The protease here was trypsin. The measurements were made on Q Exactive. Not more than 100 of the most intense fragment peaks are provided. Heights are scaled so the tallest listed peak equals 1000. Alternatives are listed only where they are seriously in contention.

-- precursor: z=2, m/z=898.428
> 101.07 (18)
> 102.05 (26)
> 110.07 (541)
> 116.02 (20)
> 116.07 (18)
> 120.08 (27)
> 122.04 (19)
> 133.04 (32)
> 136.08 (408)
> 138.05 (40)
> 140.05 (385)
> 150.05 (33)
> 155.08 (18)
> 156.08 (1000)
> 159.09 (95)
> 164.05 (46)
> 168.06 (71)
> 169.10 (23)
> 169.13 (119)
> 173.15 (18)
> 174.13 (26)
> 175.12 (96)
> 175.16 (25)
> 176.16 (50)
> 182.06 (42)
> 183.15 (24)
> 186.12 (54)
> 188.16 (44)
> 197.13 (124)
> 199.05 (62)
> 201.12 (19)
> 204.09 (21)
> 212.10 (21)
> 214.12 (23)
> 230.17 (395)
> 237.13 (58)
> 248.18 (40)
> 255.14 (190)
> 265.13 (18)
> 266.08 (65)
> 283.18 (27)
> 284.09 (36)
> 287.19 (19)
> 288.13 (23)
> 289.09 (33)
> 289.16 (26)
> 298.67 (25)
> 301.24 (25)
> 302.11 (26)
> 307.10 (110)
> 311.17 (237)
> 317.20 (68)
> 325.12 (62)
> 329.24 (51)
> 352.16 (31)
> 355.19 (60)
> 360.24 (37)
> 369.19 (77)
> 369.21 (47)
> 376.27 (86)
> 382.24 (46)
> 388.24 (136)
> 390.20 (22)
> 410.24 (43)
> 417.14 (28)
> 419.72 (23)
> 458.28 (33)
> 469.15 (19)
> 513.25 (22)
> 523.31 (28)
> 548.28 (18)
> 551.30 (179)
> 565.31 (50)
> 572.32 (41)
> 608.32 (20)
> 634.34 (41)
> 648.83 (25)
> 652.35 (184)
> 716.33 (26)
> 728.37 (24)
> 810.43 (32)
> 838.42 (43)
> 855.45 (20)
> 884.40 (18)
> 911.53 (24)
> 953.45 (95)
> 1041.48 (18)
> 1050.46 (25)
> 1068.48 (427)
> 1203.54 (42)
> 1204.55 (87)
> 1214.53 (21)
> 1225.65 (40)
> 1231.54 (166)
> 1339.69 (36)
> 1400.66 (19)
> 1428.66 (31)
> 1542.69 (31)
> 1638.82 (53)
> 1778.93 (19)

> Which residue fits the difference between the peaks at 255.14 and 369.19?
Taking the difference yields 114.05, in agreement with asparagine (N), residue mass 114.04.

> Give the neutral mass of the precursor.
Neutral mass: 1794.841 Da; formula: (m/z − 1.00728) × 2.

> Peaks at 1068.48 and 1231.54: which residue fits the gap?
The two peaks differ by 163.06; this matches tyrosine (Y), residue mass 163.06.

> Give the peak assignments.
{"156.08": "y1+ +H", "255.14": "y2+ +V", "369.19": "y3+ +N", "565.31": "y5+ +PV", "728.37": "y6+ +Y", "317.20": "b1+ +(+229.16)-S", "388.24": "b2+ +A", "551.30": "b3+ +Y", "652.35": "b4+ +T", "838.42": "b5+ +W", "953.45": "b6+ +D", "1068.48": "b7+ +D", "1231.54": "b8+ +Y", "237.13": "y2-H2O+", "352.16": "y3-NH3+", "548.28": "y5-NH3+", "634.34": "b4-H2O+", "1050.46": "b7-H2O+", "360.24": "a2+", "523.31": "a3+", "810.43": "a5+", "1203.54": "a8+", "169.13": "int. PV-CO", "186.12": "int. VN-CO", "197.13": "int. PV", "214.12": "int. VN", "288.13": "int. TW", "302.11": "int. WD", "311.17": "int. PVN", "410.24": "int. PVNV", "417.14": "int. WDD", "110.07": "immonium H", "136.08": "immonium Y", "159.09": "immonium W", "230.17": "tag ion"}

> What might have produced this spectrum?
(+229.16)-SAYTWDDYPVNVH, 0.99

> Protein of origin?
ZP domain-containing protein (NEMVEDRAFT_v1g245219, A7SGZ6), residues 274 to 286.

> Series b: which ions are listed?
b1, b2, b3, b4, b5, b6, b7 and b8.

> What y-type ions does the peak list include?
y1, y2, y3, y5 and y6.

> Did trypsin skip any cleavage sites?
No, none.